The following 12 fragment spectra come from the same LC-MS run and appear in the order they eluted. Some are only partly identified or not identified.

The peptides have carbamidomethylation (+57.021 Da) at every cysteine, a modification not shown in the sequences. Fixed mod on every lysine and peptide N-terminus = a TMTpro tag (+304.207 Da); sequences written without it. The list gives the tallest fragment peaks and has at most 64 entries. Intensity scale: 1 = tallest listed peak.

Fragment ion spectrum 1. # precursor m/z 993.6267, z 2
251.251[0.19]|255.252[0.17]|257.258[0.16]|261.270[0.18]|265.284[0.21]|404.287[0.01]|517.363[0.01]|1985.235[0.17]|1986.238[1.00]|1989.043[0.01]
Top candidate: VLLGETGKEK - 60% / none of these - 40%
Measured neutral mass: 1985.239 Da
Assigned peaks: b_1 = 404.287; b_2 = 517.363; precursor = 1986.238

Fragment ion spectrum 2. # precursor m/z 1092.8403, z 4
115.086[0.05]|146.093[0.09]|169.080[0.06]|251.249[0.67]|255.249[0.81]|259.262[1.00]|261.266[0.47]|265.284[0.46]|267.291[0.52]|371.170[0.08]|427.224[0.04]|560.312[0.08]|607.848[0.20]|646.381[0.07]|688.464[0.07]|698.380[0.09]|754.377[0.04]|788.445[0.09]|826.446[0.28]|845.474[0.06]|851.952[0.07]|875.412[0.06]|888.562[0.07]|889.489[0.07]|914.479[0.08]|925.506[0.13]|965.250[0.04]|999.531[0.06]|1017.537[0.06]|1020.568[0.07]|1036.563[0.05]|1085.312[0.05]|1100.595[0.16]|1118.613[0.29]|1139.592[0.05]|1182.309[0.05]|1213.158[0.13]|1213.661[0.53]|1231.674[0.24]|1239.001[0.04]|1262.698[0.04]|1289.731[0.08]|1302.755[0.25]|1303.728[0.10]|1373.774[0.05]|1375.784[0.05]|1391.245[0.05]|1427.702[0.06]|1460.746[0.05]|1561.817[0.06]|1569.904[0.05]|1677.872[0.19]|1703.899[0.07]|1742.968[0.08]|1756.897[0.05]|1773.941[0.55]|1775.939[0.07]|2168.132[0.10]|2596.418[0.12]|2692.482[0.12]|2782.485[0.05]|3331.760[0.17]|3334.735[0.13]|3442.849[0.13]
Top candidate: QAAAAATQTIAASQNAAVSNKNPSAQQQLVQSCK - 90%
Error: -2.7 ppm; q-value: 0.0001; Measured neutral mass: 4367.332 Da
Assigned peaks: y_3 = 698.380; y_4 = 826.446; y_5 = 925.506; y_12 = 1677.872; y_16++ = 1213.158; y_17++ = 1262.698; b_4 = 646.381; b_6 = 788.445; b_7 = 889.489; b_9 = 1118.613; b_10 = 1231.674; b_11 = 1302.755; b_12 = 1373.774; b_16 = 1773.941; y_6-H2O = 1020.568; y_26-NH3 = 3334.735; b_9-H2O = 1100.595; b_16-NH3 = 1756.897

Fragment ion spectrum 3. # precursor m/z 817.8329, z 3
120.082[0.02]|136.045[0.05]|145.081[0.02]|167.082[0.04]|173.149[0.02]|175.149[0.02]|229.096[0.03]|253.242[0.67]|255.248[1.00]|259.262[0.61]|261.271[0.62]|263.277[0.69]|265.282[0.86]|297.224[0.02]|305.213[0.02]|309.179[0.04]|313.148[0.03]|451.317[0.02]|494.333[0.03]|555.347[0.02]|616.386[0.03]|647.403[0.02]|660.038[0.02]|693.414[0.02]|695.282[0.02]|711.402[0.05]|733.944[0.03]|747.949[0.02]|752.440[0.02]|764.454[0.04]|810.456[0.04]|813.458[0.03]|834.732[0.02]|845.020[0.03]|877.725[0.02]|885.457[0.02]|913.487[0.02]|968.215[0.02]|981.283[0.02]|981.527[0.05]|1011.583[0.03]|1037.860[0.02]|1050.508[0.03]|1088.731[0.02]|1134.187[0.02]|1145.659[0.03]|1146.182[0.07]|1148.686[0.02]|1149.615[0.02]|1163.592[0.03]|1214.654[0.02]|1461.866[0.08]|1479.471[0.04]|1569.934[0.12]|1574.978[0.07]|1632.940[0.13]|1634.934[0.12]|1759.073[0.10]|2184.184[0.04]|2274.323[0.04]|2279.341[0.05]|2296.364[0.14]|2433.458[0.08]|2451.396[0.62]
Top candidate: HLKPFETLLAQNK - 90%
Error: -2.5 ppm; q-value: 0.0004; Measured neutral mass: 2450.477 Da
Assigned peaks: y_1 = 451.317; y_3 = 693.414; y_4 = 764.454; b_2 = 555.347; b_3++ = 494.333; b_5++ = 616.386; b_7 = 1461.866; b_8 = 1574.978; b_10 = 1759.073; immonium F = 120.082; intact tag = 305.213

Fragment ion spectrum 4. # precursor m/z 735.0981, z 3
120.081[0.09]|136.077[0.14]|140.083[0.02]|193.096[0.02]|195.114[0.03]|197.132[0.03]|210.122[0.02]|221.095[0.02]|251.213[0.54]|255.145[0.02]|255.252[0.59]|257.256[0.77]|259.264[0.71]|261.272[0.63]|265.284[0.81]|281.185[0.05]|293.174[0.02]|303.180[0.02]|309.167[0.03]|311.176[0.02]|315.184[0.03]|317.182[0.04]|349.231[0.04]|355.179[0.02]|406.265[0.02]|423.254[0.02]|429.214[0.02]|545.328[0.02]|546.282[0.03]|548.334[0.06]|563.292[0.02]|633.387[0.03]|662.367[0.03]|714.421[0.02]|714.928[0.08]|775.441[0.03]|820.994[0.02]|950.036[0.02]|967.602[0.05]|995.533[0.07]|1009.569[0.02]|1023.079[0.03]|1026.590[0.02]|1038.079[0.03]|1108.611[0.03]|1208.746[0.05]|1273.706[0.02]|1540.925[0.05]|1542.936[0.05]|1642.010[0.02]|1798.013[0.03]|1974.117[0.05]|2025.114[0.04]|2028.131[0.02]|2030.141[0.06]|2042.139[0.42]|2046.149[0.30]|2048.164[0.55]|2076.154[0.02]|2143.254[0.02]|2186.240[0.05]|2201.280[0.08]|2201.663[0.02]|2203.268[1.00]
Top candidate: TKEQLGYIVFSGPR - 90%
Error: +3.0 ppm; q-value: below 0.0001; Measured neutral mass: 2202.272 Da
Assigned peaks: y_5 = 563.292; y_7 = 775.441; y_9 = 995.533; y_10 = 1108.611; y_13 = 1798.013; b_1 = 406.265; b_3 = 967.602; b_4++ = 548.334; b_5 = 1208.746; b_6++ = 633.387; b_9++ = 820.994; y_2-NH3 = 255.145; precursor = 2203.268; immonium F = 120.081; immonium Y = 136.077

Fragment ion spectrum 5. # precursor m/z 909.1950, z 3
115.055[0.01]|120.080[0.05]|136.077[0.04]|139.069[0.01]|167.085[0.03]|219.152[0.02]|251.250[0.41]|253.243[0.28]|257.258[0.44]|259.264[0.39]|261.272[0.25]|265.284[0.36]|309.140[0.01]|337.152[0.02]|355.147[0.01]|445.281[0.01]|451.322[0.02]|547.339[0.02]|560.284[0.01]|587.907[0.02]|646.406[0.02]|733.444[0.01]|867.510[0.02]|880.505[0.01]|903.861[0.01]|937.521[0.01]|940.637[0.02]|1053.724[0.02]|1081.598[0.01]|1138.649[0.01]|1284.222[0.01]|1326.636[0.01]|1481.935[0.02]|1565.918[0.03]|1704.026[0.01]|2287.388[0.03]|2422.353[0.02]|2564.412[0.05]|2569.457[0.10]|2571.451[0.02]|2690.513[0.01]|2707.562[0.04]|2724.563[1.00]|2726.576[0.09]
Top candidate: EIVSFGSGYGGNSLLGKK - 90%
Error: -0.0 ppm; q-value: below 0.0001; Measured neutral mass: 2724.563 Da
Assigned peaks: y_1 = 451.322; y_3 = 940.637; y_4 = 1053.724; y_9 = 1481.935; b_2 = 547.339; b_3 = 646.406; b_4 = 733.444; b_5 = 880.505; b_6 = 937.521; b_8 = 1081.598; immonium F = 120.080; immonium Y = 136.077

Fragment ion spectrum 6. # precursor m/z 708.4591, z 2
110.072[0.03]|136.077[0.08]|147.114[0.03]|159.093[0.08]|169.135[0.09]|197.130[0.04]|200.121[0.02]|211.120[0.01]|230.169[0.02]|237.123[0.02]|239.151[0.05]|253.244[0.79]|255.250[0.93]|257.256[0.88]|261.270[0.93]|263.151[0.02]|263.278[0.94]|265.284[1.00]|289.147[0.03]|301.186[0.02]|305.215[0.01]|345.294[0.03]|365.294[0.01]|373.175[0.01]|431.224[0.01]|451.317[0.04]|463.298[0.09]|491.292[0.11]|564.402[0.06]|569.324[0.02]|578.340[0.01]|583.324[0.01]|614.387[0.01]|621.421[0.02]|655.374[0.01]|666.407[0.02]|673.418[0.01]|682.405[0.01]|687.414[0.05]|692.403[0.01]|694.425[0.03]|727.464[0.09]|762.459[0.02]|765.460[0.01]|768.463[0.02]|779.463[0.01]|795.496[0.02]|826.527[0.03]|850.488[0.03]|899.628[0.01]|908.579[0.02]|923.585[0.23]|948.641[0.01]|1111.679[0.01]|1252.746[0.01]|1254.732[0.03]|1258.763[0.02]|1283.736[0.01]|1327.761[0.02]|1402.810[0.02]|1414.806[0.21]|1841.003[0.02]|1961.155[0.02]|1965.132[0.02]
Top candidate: YTLLLGK - 90%
Error: -0.6 ppm; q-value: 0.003; Protein's organism: Cricetulus griseus; Measured neutral mass: 1414.904 Da
Assigned peaks: y_1 = 451.317; y_3 = 621.421; y_6 = 948.641; b_2 = 569.324; b_3 = 682.405; b_4 = 795.496; b_5 = 908.579; immonium Y = 136.077; intact tag = 305.215

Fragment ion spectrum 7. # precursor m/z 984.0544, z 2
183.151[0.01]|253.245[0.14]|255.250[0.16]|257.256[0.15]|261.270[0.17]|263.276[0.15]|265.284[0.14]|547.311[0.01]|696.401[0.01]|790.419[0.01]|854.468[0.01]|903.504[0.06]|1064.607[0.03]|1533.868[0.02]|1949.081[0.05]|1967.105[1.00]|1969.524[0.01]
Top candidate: QNGWLPISAMNK - 90%
Error: -0.7 ppm; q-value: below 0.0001; Measured neutral mass: 1966.094 Da
Assigned peaks: y_3 = 696.401; y_5 = 854.468; y_7 = 1064.607; b_2 = 547.311; b_4 = 790.419; b_5 = 903.504; precursor = 1967.105

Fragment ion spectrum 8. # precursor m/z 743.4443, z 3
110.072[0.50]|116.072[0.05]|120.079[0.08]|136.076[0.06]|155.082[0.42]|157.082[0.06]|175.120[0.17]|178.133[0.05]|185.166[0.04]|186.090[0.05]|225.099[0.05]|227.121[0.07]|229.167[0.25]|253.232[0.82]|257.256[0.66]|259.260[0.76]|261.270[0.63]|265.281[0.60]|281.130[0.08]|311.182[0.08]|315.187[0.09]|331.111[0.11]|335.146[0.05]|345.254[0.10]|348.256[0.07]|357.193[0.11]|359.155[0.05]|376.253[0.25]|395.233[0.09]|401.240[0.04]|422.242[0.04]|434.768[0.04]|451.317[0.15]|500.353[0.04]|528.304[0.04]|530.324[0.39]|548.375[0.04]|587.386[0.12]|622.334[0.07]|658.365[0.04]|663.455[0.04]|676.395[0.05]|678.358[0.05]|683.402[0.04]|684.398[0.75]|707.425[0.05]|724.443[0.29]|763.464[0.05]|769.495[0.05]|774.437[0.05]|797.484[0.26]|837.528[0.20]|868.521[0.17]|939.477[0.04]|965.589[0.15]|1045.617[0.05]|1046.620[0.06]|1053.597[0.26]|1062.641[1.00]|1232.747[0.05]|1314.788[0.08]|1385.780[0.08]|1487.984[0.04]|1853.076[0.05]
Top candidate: APGPGLAQGLPQLHSLVLR - 99%
Error: -0.7 ppm; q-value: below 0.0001; Measured neutral mass: 2227.311 Da
Assigned peaks: y_1 = 175.120; y_4 = 500.353; y_5 = 587.386; y_6 = 724.443; y_7 = 837.528; y_8 = 965.589; y_9 = 1062.641; y_11 = 1232.747; y_18 = 1853.076; b_1 = 376.253; b_3 = 530.324; b_5 = 684.398; b_6 = 797.484; b_7 = 868.521; b_9 = 1053.597; y_6-NH3 = 707.425; y_9-NH3 = 1045.617; a_1 = 348.256; int PG = 155.082; int HS = 225.099; int PGPGL = 422.242; immonium H = 110.072; y_9-NH3 isotope = 1046.620

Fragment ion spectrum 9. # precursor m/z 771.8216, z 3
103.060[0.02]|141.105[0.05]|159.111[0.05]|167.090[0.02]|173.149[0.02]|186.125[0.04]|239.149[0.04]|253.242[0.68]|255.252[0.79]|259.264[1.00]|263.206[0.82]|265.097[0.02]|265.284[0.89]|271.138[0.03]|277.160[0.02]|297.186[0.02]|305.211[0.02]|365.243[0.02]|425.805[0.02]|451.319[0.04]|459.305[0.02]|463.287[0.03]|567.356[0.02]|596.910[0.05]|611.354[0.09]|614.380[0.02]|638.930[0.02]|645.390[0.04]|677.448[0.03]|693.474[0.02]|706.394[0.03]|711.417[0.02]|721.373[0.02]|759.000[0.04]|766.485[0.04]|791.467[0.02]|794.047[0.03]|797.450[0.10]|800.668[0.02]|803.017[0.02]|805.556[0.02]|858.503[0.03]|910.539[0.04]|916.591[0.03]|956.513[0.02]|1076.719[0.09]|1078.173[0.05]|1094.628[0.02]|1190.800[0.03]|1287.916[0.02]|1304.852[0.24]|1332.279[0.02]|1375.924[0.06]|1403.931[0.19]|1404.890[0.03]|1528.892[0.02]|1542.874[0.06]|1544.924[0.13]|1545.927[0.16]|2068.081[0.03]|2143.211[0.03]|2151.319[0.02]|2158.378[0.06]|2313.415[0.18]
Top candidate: KLININVLSVCK - 90%
Error: -0.2 ppm; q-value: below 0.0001; Protein's organism: Cricetulus griseus; Measured neutral mass: 2312.443 Da
Assigned peaks: y_1 = 451.319; y_2 = 611.354; y_4 = 797.450; y_5 = 910.539; b_2++ = 425.805; b_5 = 1190.800; b_6 = 1304.852; b_7 = 1403.931; b_8++ = 759.000; a_7 = 1375.924

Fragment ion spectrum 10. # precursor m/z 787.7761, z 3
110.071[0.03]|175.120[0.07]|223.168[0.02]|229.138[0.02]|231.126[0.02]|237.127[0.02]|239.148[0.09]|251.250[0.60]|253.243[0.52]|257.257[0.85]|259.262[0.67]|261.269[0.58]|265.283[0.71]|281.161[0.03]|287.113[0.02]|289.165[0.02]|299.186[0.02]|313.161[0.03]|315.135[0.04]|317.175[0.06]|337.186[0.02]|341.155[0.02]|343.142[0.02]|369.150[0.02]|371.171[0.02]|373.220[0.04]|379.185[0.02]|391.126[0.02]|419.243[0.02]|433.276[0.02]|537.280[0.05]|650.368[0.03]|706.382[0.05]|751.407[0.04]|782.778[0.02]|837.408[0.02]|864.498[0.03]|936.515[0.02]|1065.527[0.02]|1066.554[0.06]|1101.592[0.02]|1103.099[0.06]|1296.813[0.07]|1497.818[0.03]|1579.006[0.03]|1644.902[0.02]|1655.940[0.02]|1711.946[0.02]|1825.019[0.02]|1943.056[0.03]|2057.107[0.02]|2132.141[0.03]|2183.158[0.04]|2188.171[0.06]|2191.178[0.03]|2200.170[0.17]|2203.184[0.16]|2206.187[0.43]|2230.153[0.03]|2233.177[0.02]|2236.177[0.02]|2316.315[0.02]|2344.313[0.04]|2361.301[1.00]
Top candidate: NASEMIDKLTLTFNR - 90%
Error: +1.9 ppm; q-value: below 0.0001; Protein's organism: Cricetulus griseus; Measured neutral mass: 2360.306 Da
Assigned peaks: y_1 = 175.120; y_2 = 289.165; y_4 = 537.280; y_5 = 650.368; y_6 = 751.407; y_7 = 864.498; y_8 = 1296.813; y_11 = 1655.940; y_13++ = 936.515; y_14 = 1943.056; b_4 = 706.382; b_5 = 837.408; b_7 = 1065.527; b_8 = 1497.818; b_10 = 1711.946; b_11 = 1825.019; y_5-NH3++ = 317.175; precursor = 2361.301

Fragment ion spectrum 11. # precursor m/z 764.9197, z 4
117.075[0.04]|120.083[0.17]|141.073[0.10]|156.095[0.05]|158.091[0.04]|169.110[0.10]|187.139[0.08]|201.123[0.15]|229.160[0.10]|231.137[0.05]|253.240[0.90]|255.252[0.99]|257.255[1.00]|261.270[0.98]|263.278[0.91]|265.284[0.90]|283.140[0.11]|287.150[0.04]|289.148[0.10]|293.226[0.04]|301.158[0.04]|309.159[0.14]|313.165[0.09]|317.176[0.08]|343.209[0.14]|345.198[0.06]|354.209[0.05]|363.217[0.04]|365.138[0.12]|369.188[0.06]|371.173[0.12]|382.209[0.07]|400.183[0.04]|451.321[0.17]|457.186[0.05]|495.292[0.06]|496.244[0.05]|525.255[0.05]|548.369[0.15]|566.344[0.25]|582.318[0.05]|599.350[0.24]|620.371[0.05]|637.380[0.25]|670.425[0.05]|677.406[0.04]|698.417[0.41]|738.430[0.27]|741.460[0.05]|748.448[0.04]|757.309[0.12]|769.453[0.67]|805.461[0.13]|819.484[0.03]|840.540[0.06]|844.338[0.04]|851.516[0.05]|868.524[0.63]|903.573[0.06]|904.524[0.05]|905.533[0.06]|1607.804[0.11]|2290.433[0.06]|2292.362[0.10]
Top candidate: FFVAVPGQVISPQSGSGGADLTADK - 90%
Error: +0.7 ppm; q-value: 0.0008; Measured neutral mass: 3055.650 Da
Assigned peaks: y_1 = 451.321; y_2 = 566.344; y_3 = 637.380; y_4 = 738.430; y_5 = 851.516; y_14 = 1607.804; b_2 = 599.350; b_3 = 698.417; b_4 = 769.453; b_5 = 868.524; a_3 = 670.425; a_4 = 741.460; int PGQ = 283.140; int VPGQ = 382.209; int SPQS = 400.183; int PGQVI = 495.292; immonium F = 120.083

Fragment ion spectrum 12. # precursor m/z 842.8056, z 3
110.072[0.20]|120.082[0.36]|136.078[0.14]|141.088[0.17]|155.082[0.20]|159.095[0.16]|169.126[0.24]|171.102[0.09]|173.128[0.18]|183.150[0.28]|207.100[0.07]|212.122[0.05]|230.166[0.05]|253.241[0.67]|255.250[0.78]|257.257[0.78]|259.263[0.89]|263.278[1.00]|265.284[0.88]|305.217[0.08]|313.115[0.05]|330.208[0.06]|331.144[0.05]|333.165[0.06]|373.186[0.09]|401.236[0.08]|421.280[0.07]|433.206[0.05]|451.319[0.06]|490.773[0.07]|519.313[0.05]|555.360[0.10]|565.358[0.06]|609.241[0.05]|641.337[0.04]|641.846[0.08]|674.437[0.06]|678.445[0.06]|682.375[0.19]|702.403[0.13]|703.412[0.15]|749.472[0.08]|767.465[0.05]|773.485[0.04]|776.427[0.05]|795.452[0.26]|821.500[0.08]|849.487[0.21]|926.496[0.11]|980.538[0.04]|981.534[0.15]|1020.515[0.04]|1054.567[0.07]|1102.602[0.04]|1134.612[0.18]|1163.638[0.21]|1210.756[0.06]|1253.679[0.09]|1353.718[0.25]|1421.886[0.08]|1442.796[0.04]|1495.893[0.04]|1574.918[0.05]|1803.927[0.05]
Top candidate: VDYIMQLPVPMDAALNK - 90%
Error: +2.6 ppm; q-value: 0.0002; Measured neutral mass: 2525.395 Da
Assigned peaks: y_1 = 451.319; y_2 = 565.358; y_3 = 678.445; y_4 = 749.472; y_8 = 1163.638; b_2 = 519.313; b_3 = 682.375; b_4 = 795.452; b_5 = 926.496; b_6 = 1054.567; b_10-H2O = 1442.796; a_4 = 767.465; immonium Y = 136.078

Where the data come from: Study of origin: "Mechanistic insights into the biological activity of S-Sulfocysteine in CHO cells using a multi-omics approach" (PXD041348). Source species: Cricetulus griseus. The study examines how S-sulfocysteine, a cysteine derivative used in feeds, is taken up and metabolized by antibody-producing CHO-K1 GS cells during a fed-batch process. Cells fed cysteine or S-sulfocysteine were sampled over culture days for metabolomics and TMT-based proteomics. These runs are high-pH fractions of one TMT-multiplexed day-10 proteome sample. The sample: run type: fraction series; strain: CHO-K1 GS; material: cells; extract: tryptic peptides, high pH reversed-phase fraction; fraction: fraction 4. The protease here was trypsin. The instrument was timsTOF Pro.